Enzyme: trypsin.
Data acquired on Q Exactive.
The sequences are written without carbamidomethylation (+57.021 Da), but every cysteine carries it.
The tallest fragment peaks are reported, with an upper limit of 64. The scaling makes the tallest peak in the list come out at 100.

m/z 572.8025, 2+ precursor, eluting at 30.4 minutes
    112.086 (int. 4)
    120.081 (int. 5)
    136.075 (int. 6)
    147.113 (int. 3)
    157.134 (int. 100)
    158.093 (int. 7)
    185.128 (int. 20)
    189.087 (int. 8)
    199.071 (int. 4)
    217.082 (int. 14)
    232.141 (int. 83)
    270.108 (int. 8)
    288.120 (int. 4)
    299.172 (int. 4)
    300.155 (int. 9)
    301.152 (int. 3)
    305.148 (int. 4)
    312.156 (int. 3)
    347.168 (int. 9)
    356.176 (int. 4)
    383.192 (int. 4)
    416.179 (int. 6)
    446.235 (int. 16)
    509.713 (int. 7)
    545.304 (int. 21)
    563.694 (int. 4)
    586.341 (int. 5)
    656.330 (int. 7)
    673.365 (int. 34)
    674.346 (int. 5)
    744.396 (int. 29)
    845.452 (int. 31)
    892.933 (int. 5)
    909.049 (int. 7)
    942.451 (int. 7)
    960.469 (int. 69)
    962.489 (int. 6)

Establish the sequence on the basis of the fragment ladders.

Charge 2+ and m/z 572.8025 put the neutral mass of the precursor at 1143.590 Da.

y series read C-terminus first; origin at water plus a proton (19.018):
y2 232.141: +213.123 = possibly G + R, or N + V (order not shown)
y3 347.168: +115.027 = D
y4 446.235: +99.067 = V
y5 545.304: +99.069 = V
y6 673.365: +128.061 = Q
y7 744.396: +71.031 = A
y8 845.452: +101.056 = T
y9 960.469: +115.017 = D
The whole peptide (MH+) lies 184.13 above the last y ion, matching possibly A + L/I (order not shown)

For the b series, read from the N-terminus and start from a proton (1.007):
b2 185.128: +184.121 = possibly A + L/I (order not shown)
b3 300.155: +115.027 = D

So far the sequence reads <gap 184.121>DTAQVVD<gap 213.123>, with masses in place of the unread parts.

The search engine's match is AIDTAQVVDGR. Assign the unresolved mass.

184.121 Da is AI, whose residues add up to 184.121.
213.123 Da is GR, whose residues add up to 213.123.
Calculated mass 1143.588 Da; observed 1143.590 Da.

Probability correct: 0.99
Peaks accounted for:
232.141,y2
347.168,y3
446.235,y4
545.304,y5
673.365,y6
744.396,y7
845.452,y8
960.469,y9
185.128,b2
300.155,b3
158.093,y1-NH3
656.330,y6-NH3
383.192,b4-H2O
157.134,a2
189.087,internal-DT-CO
199.071,internal-DT-H2O
217.082,internal-DT
270.108,internal-DTA-H2O
288.120,internal-DTA
299.172,internal-AQV
301.152,internal-TAQ
416.179,internal-DTAQ
112.086,immonium R-NH3